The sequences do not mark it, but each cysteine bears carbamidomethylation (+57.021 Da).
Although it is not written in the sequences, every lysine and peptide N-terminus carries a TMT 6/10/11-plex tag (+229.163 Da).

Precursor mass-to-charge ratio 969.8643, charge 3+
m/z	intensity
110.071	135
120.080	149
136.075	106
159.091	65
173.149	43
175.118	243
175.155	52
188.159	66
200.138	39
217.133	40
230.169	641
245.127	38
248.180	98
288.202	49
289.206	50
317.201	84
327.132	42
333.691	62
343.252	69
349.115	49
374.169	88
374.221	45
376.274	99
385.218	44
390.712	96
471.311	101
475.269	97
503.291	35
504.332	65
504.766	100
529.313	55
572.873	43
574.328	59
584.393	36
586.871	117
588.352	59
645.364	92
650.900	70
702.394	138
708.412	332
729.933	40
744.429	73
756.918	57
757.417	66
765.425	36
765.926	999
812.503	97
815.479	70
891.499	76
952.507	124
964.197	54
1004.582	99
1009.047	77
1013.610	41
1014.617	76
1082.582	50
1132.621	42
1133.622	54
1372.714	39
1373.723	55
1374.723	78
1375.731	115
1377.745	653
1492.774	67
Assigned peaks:
* 175.12 = y(1) +R
* 288.20 = y(2) +I
* 503.29 = y(4) +TN
* 574.33 = y(5) +A
* 645.36 = y(6) +A
* 744.43 = y(7) +V
* 891.50 = y(8) +F
* 1004.58 = y(9) +L
* 1133.62 = y(10) +E
* 1377.75 = y(12) +PF
* 1492.77 = y(13) +D
* 317.20 = b(1) +S
* 374.22 = b(2) +G
* 475.27 = b(3) +T
* 588.35 = b(4) +L
* 702.39 = b(5) +N
* 815.48 = b(6) +L
* 586.87 = b(7)(2+) +K
* 650.90 = b(8)(2+) +Q
* 708.41 = b(9)(2+) +D
* 765.93 = b(10)(2+) +D
* 952.51 = b(13)(2+) +PFE
* 1009.05 = b(14)(2+) +L
* 1082.58 = b(15)(2+) +F
* 385.22 = y(3)-NH3
* 756.92 = b(10)-H2O(2+)
* 757.42 = b(10)-NH3(2+)
* 289.21 = a(1)
* 964.20 = p-NH3(3+)
* 217.13 = internal-PF-CO
* 245.13 = internal-PF
* 374.17 = internal-PFE
* 120.08 = F immonium
* 230.17 = tag ion
Interpretation: SGTLNLKQDDPFELFVAATNIR (high)
PTMs: only the fixed ones; Theoretical neutral mass: 2906.5908 Da; Error: -6.8 ppm; From protein: RNA cytidine acetyltransferase (Nat10, Q8K224); Residues whose order the peaks leave open: P11-F12, T19-N20

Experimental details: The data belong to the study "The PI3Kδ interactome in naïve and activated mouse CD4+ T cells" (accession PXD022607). The biological material was derived from Mus musculus. Experimental condition: material: CD4+ T cell blasts; extract: streptavidin affinity purification; mixed: p110δ-AviTag vs control pull-down, unstimulated vs TCR-stimulated. Peptides were produced with trypsin as the protease. The instrument in this experiment was Q Exactive Plus; ions were fragmented by HCD.